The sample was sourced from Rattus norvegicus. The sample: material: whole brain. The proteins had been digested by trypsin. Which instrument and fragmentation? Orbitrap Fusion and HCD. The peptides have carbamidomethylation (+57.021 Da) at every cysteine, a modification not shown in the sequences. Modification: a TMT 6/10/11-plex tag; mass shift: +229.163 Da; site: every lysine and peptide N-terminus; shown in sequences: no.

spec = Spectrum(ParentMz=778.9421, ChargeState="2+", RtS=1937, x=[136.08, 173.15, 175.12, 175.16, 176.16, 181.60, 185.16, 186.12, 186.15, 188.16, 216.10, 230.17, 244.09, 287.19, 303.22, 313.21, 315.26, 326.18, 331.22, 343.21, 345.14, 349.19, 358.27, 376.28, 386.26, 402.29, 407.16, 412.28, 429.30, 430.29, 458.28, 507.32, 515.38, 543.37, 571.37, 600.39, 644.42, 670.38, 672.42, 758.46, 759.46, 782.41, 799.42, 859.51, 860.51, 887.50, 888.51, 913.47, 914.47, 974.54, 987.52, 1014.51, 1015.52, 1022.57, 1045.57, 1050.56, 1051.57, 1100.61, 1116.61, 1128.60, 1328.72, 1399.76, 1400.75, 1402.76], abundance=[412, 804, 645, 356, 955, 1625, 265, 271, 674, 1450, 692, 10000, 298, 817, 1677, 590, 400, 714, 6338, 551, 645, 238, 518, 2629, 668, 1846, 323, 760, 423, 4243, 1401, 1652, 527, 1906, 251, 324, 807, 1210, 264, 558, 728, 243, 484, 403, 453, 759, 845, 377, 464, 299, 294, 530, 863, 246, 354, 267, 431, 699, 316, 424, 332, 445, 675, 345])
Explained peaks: 376.28 [y1+]; 507.32 [y2+]; 670.38 [y3+]; 799.42 [y4+]; 913.47 [y5+]; 1014.51 [y6+]; 331.22 [b1+]; 430.29 [b2+]; 543.37 [b3+]; 644.42 [b4+]; 758.46 [b5+]; 887.50 [b6+]; 1050.56 [b7+]; 358.27 [y1-H2O+]; 412.28 [b2-H2O+]; 303.22 [a1+]; 402.29 [a2+]; 515.38 [a3+]; 859.51 [a6+]; 1022.57 [a7+]; 216.10 [int. TN]; 244.09 [int. NE]; 345.14 [int. TNE]; 407.16 [int. NEY]; 136.08 [imm Y]; 230.17 [cleaved tag]; 888.51 [b6+ isotope]
Candidate: TVITNEYMK
Reliability: 0.99
Mods: only the fixed ones
Chemical formula: C64[13C]8H119N13[15N]2O20S
Mass error: +0.7 ppm
Explained intensity: 66%
Backbone bonds with an ion: 8 of 8
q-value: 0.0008
Order not fixed by the main ion series: none
Likely also present: LDLTGTSGAAVPAR, charge 2, m/z 779.44; its peaks: 175.12 [y1+]; 343.21 [y3+]; 458.28 [b2+]; 571.37 [b3+]; 672.42 [b4+]; 974.54 [b8+]; 987.52 [y11+]; 1045.57 [b9+]; 1100.61 [y12+]; 1116.61 [b10+]